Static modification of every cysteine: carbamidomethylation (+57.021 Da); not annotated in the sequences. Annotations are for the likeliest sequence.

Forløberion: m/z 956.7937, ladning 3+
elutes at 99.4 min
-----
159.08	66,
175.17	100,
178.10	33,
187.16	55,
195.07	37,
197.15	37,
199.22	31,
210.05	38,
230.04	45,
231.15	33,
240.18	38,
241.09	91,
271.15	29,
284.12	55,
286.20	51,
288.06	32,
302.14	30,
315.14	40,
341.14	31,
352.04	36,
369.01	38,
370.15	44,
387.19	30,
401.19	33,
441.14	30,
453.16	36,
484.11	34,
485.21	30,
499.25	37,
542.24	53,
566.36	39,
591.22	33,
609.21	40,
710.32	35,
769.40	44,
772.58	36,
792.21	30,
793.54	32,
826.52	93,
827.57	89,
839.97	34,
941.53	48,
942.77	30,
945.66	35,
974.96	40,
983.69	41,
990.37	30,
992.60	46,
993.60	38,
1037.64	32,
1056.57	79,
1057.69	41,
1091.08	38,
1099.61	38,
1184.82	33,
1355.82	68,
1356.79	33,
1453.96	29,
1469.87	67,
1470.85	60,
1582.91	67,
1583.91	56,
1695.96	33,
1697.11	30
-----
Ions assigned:
175.17 y1 +R
453.16 y3 +YD
566.36 y4 +I
826.52 y6 +FL
941.53 y7 +D
1056.57 y8 +D
1355.82 y11 +GNK
1469.87 y12 +N
1582.91 y13 +L
792.21 y13^2
1695.96 y14 +L
387.19 b3 +QEE
240.18 b2-H2O
271.15 b5-H2O^2
769.40 b7-H2O
159.08 W immonium
1057.69 y8 M+1
1356.79 y11 M+1
1470.85 y12 M+1
1583.91 y13 M+1
1697.11 y14 M+1
Top hit: QEEDGIDVWTLLNGNKDDFLIYDR, almost certain, 99%
Modifications: none | Precursor error: -0.7 ppm | Matched intensity: 39% | Cleavages seen: 11 of 23 | Precursor neutral mass: 2867.359 Da | Order not fixed by the main ion series: Q1-E3, D4-T10, G14-K16, F19-L20, Y22-D23

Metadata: Protease for the digest: trypsin. Ions fragmented via HCD. Low-resolution MS/MS; allow 0.5 m/z on fragment masses.